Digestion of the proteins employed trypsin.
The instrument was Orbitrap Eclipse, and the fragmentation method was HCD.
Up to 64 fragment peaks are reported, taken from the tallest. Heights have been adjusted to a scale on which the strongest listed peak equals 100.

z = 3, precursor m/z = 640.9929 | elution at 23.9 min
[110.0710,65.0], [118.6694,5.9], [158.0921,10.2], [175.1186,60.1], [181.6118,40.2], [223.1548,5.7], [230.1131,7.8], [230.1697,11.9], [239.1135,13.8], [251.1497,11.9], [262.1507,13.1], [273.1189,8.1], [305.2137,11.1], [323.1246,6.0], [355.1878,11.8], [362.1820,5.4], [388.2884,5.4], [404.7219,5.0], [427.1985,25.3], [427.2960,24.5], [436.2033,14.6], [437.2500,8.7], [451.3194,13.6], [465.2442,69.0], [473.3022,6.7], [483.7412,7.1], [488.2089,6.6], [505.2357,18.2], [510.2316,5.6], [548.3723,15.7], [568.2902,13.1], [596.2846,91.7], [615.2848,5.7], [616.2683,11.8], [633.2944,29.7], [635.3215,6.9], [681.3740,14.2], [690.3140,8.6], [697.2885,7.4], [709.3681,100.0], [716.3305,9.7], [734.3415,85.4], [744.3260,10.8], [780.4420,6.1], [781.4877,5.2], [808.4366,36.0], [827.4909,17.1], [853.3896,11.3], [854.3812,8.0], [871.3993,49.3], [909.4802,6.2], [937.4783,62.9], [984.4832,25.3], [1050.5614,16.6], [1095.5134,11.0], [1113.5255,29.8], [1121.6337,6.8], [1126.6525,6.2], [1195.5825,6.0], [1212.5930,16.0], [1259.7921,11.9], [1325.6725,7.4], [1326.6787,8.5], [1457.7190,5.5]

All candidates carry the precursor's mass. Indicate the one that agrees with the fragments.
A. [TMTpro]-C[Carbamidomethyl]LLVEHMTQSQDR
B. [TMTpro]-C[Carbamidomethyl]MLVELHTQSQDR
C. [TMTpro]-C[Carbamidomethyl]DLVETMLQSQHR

Answer: B, [TMTpro]-C[Carbamidomethyl]MLVELHTQSQDR.

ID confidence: 0.99
Peaks accounted for: {"175.12": "y1", "505.24": "y4", "633.29": "y5", "734.34": "y6", "871.40": "y7", "436.20": "y7++", "984.48": "y8", "1113.53": "y9", "1212.59": "y10", "1325.67": "y11", "465.24": "b1", "596.28": "b2", "709.37": "b3", "808.44": "b4", "937.48": "b5", "1050.56": "b6", "158.09": "y1-NH3", "273.12": "y2-NH3", "488.21": "y4-NH3", "615.28": "y5-H2O", "616.27": "y5-NH3", "716.33": "y6-H2O", "853.39": "y7-H2O", "854.38": "y7-NH3", "427.20": "y7-H2O++", "483.74": "y8-H2O++", "1095.51": "y9-H2O", "437.25": "a1", "568.29": "a2", "681.37": "a3", "780.44": "a4", "909.48": "a5", "223.15": "int LH-CO", "230.11": "int TQ", "239.11": "int HT", "251.15": "int LH", "110.07": "immonium H", "305.21": "intact tag", "1326.68": "y11 iso1"}